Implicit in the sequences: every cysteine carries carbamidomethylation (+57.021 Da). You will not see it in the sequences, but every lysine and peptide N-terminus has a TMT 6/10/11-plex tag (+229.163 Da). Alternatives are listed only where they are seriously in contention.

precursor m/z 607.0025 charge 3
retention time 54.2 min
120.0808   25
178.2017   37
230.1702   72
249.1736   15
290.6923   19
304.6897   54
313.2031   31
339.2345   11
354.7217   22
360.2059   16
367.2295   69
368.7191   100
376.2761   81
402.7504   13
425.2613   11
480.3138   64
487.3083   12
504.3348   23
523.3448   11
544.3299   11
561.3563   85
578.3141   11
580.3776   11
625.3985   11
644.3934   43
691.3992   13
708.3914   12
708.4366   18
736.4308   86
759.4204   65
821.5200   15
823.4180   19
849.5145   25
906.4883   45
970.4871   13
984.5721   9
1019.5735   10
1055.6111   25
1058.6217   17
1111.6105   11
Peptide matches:
1. HLQQLFDM[Oxidation]GQK (0.99)
Mass error: -0.4 ppm
Matched intensity: 81%
Protein: Hydroxylysine kinase (Hykk, Q5U5V2)
Protein positions: 347-357
Organism: Mus musculus
Neutral mass: 1817.986 Da
Explained peaks:
120.0808,imm. F
230.1702,whole tag
304.6897,b3++
339.2345,a1
360.2059,b4-NH3++
367.2295,b1
368.7191,b4++
376.2761,y1
425.2613,b5++
480.3138,b2
487.3083,y2-NH3
504.3348,y2
544.3299,y3-NH3
561.3563,y3
580.3776,a3
644.3934,y4-CH4SO
708.3914,y4
708.4366,a4
736.4308,b4
759.4204,y5-CH4SO
821.5200,a5
823.4180,y5
849.5145,b5
906.4883,y6-CH4SO
970.4871,y6
1019.5735,y7-CH4SO
1111.6105,b7

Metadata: Species of origin: Mus musculus. Recorded for this sample: run type: fraction series; material: liver; genotype: Hlcs floxed; time: 24 h fasted; tmt mix: eGFP-injected control and iCre-injected Hlcs liver knockout; fraction: 11. The enzyme used for digestion was trypsin. Instrument: Orbitrap Fusion Lumos (fragmentation by HCD).